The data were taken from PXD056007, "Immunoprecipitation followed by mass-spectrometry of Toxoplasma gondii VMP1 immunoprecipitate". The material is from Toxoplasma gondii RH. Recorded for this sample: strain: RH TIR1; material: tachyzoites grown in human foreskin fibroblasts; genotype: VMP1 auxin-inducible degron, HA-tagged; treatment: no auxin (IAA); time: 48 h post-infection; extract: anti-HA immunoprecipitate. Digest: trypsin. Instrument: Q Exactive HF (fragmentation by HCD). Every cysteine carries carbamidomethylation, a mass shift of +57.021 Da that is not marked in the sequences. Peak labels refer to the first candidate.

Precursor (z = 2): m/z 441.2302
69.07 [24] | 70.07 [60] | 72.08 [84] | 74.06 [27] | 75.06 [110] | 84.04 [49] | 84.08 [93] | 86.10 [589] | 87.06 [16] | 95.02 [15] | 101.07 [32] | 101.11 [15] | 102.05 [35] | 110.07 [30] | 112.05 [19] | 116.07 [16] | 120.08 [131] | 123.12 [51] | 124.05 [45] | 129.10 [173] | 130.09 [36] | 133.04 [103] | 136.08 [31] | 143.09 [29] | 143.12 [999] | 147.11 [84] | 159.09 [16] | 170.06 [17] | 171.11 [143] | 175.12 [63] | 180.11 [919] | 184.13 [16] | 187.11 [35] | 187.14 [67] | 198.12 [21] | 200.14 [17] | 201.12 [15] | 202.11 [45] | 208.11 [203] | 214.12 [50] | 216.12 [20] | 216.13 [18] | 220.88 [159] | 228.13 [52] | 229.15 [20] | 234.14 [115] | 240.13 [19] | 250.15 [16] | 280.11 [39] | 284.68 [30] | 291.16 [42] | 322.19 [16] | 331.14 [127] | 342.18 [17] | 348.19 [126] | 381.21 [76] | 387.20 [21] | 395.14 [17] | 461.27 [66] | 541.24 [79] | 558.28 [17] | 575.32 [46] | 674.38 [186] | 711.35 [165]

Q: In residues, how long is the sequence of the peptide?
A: 8 residues long.

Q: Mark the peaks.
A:
- y1, 147.11
- y2, 234.14
- y3, 381.21
- y4, 541.24
- y6, 711.35
- b2, 171.11
- b3, 228.13
- y1-18, 129.10
- y1-17, 130.09
- y2-18, 216.13
- a2, 143.12
- a3, 200.14
- internal GLC, 331.14
- internal CFS, 395.14
- imm. K-17, 84.08
- imm. L/I, 86.10
- imm. K, 101.11
- imm. F, 120.08
- imm. C(cam), 133.04

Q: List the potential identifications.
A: GIGLCFSK
Est. probability: 0.99

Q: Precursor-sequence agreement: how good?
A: -2.1 ppm, based on a calculated m/z of 441.2311.

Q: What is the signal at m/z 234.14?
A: m/z 234.14 is assigned as y2, that is, the last 2 residues (SK), charge 1+.